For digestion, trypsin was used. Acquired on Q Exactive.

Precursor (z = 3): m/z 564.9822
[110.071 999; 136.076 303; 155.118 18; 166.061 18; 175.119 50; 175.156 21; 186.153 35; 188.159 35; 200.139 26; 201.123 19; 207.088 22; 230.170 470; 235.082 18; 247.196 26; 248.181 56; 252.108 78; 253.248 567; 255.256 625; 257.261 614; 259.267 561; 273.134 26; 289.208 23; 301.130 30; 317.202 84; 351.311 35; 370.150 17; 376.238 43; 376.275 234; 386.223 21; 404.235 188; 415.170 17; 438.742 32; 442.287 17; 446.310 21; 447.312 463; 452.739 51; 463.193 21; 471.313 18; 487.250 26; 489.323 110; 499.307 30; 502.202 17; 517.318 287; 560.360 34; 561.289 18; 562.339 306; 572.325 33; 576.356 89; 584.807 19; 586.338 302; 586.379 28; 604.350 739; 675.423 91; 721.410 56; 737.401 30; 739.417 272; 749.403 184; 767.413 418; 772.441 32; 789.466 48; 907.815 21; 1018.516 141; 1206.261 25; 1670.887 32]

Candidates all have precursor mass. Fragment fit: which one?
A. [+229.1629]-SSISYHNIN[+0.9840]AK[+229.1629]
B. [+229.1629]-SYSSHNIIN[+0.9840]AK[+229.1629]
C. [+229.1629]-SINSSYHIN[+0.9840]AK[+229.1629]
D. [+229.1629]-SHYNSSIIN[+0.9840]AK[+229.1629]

Answer: A
The counts of b and y ions that match are 12 for A, 6 for B, 6 for C and 6 for D.

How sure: 0.99
Peak identities: Imm-H at 110.07 | Imm-Y at 136.08 | int. SI at 201.12 | intact tag at 230.17 | int. HN at 252.11 | int. YH-28 at 273.13 | a1 at 289.21 | int. YH at 301.13 | b1 at 317.20 | a2 at 376.24 | y1 at 376.28 | b2-18 at 386.22 | b2 at 404.24 | int. YHN at 415.17 | y2 at 447.31 | b6^2 at 452.74 | a3 at 489.32 | b3-18 at 499.31 | int. SYHN at 502.20 | b3 at 517.32 | y3 at 562.34 | a4 at 576.36 | b4-18 at 586.34 | b4 at 604.35 | y4 at 675.42 | a5 at 739.42 | b5-18 at 749.40 | b5 at 767.41 | y5-17 at 772.44 | y5 at 789.47 | b7 at 1018.52